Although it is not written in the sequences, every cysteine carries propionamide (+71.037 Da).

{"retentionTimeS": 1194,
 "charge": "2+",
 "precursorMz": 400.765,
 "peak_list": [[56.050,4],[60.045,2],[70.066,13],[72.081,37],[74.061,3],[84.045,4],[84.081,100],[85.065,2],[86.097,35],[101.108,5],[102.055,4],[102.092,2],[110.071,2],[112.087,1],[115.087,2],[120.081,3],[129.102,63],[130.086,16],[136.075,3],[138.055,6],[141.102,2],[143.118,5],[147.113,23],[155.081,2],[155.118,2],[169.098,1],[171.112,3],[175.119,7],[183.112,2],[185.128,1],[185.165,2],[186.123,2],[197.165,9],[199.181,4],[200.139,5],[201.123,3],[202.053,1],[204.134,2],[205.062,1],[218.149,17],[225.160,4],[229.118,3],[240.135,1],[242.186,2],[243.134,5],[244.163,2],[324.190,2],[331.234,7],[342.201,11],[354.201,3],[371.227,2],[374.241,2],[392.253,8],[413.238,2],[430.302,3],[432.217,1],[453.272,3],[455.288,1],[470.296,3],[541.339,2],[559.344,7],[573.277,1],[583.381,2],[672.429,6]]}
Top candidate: KLEVLAK (high)
Molecular formula: C37H69N9O10 | Protein: Phosphoglycerate kinase (PANT1444_LOCUS16923, A0A7S0F4H3) | Position in protein: 287-293 | Precursor neutral mass: 799.515 Da | Order not fixed by the main ion series: none
Labelled peaks: 84.081 (K-NH3 immonium), 129.102 (y1-H2O), 72.081 (V immonium), 86.097 (L/I immonium), 147.113 (y1), 218.149 (y2), 130.086 (y1-NH3), 342.201 (int. LEV), 392.253 (parent-NH3 2+), 559.344 (y5), 331.234 (y3), 672.429 (y6), 200.139 (y2-H2O), 101.108 (a1), 84.045 (E-H2O immonium), 102.055 (E immonium), 225.160 (b2-NH3), 430.302 (y4), 453.272 (b4-NH3), 470.296 (b4), 354.201 (b3-NH3), 201.123 (y2-NH3), 242.186 (b2), 324.190 (int. LEV-H2O), 371.227 (b3), 541.339 (y5-H2O), 583.381 (b5), 413.238 (int. EVLA), 455.288 (int. LEVL)

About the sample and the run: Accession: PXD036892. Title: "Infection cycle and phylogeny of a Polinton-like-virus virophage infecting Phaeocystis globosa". Sample conditions: method: Q Exactive HF. The proteins had been digested by trypsin. The data were collected using HCD fragmentation.